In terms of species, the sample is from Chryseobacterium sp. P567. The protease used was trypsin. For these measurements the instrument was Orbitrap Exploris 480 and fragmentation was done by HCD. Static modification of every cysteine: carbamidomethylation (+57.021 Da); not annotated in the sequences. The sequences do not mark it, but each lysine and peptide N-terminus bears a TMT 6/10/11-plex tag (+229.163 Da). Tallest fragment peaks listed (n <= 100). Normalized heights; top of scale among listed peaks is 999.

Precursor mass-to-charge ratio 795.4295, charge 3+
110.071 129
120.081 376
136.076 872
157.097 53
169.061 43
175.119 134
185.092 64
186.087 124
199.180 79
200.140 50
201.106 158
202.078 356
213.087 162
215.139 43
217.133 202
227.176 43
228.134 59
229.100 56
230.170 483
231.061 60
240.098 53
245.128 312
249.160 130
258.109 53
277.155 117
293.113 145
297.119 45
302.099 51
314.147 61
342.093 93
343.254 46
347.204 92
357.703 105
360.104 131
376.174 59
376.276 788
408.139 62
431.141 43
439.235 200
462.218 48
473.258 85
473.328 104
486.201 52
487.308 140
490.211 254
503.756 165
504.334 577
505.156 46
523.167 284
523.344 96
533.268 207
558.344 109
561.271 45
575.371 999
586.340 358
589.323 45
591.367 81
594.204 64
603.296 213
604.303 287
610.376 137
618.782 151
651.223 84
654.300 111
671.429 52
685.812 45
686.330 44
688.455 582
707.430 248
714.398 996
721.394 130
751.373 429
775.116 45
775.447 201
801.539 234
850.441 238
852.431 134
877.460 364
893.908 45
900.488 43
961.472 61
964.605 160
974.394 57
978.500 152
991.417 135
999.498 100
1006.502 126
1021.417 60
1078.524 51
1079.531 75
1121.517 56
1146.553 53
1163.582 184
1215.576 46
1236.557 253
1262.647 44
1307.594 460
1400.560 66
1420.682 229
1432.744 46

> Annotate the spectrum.
| m/z | ion |
|---|---|
| 376.276 | y1 |
| 504.334 | y2 |
| 575.371 | y3 |
| 688.455 | y4 |
| 801.539 | y5 |
| 964.605 | y6 |
| 473.258 | b2 |
| 586.340 | b3 |
| 714.398 | b4 |
| 877.460 | b5 |
| 1006.502 | b6 |
| 1236.557 | b8 |
| 1307.594 | b9 |
| 1420.682 | b10 |
| 487.308 | y2-NH3 |
| 671.429 | y4-NH3 |
| 558.344 | a3 |
| 199.180 | internal LI-CO |
| 200.140 | internal NI-CO |
| 227.176 | internal LI |
| 228.134 | internal NI |
| 231.061 | internal DD |
| 249.160 | internal LY-CO |
| 277.155 | internal LY |
| 293.113 | internal YE |
| 302.099 | internal DDA |
| 342.093 | internal EDD-H2O |
| 360.104 | internal EDD |
| 408.139 | internal YED |
| 431.141 | internal EDDA |
| 523.167 | internal YEDD |
| 136.076 | Imm-Y |
| 230.170 | whole tag |

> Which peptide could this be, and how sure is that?
ENIQYEDDALYLIAQK, firm

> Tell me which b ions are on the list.
b2, b3, b4, b5, b6, b8, b9 and b10.